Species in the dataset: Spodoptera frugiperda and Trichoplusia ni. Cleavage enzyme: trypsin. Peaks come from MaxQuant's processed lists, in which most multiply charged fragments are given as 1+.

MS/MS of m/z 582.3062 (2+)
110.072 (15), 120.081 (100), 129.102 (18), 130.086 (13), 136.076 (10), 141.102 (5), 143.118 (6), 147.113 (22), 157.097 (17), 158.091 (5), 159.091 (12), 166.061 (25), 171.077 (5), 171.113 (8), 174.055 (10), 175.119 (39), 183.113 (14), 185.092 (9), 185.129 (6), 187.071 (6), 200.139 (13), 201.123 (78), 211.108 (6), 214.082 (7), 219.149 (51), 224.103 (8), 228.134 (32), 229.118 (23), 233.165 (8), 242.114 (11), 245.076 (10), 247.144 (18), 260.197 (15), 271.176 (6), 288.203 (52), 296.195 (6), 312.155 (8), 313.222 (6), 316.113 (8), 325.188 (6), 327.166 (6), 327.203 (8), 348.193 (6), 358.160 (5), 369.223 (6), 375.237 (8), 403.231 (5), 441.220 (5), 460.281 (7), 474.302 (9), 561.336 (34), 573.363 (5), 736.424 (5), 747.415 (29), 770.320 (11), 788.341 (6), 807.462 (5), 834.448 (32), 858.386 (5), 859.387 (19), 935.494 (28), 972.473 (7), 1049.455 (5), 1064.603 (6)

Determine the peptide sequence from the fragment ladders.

The precursor at m/z 582.3062, charge 2+, has a neutral mass of 1162.598 Da.

y ladder from the C-terminus, baseline water + proton = 19.018:
y1 175.119: +156.101 = R
y2 288.203: +113.084 = L/I
y3 375.237: +87.034 = S
y4 474.302: +99.065 = V
y5 561.336: +87.034 = S
y6 747.415: +186.079 = W
y7 834.448: +87.033 = S
y8 935.494: +101.046 = T
Delta (MH+ - last y): 228.11 = possibly D + L/I, or E + V, or M + P

Reading, N- to C-terminus: [gap 228.11]TSWSVSLR (unresolved stretches are given as masses). Leu and Ile weigh the same, so both are written L.

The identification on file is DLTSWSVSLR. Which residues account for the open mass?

The gap of 228.11 is DL, calculated 228.111.
Total: 1162.598 Da calculated, 1162.598 Da from the precursor.

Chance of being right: 0.99
Fragment matches:
201.12,a2+
288.20,y2+
175.12,y1+
561.34,y5+
834.45,y7+
747.42,y6+
935.49,y8+
229.12,b2+
159.09,imm W
474.30,y4+
375.24,y3+
312.16,b3-H2O+
271.18,y2-NH3+
211.11,b2-H2O+
158.09,y1-NH3+